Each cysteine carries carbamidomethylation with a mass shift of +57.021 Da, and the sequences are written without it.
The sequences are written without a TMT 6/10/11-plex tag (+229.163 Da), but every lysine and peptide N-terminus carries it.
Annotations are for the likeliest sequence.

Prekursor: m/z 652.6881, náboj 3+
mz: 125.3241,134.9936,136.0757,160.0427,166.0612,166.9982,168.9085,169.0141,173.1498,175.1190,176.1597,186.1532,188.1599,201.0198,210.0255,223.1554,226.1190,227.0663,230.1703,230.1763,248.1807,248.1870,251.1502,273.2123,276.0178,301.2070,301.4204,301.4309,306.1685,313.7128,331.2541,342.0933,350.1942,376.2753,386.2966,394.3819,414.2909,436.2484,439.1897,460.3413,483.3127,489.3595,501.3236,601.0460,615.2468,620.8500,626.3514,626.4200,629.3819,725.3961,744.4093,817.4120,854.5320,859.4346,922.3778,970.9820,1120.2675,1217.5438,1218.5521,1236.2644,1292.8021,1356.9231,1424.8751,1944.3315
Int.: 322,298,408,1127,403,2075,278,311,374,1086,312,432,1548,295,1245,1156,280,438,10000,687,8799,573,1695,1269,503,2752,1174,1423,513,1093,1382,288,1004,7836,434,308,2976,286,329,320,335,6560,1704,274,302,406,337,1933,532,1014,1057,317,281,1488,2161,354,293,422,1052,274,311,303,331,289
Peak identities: 376.2753 (y1) | 489.3595 (y2) | 626.4200 (y3) | 313.7128 (y3++) | 854.5320 (y5) | 301.2070 (b1) | 414.2909 (b2) | 501.3236 (b3) | 629.3819 (b4) | 744.4093 (b5) | 859.4346 (b6) | 1217.5438 (b9) | 483.3127 (b3-H2O) | 273.2123 (a1) | 386.2966 (a2) | 230.1703 (whole tag)
Possible sequences:
1. ALSQDDQDDIHLK: 0.99
Modified residues: only the fixed ones
Formula: C78[13C]8H140N20[15N]2O29
Mass error: +3.0 ppm
Intensity explained: 51%
Bond coverage: 11 of 12
Protein: Ras-specific guanine nucleotide-releasing factor 2 (Rasgrf2, P70392)
Residues: 922-934
Species: Mus musculus
Precursor neutral mass: 1955.042 Da

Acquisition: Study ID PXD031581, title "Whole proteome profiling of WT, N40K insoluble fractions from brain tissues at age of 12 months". In terms of species, the sample is from Mus musculus. Experimental condition: run type: fraction series; material: hippocampus; time: 12 months of age; extract: RIPA-insoluble fraction (8 M urea, 2% SDS); tmt mix: wild type and N40K transgenic; fraction: 30. The peptides come from proteins digested with trypsin. The measurements used Q Exactive HF as the mass spectrometer and HCD for fragmentation.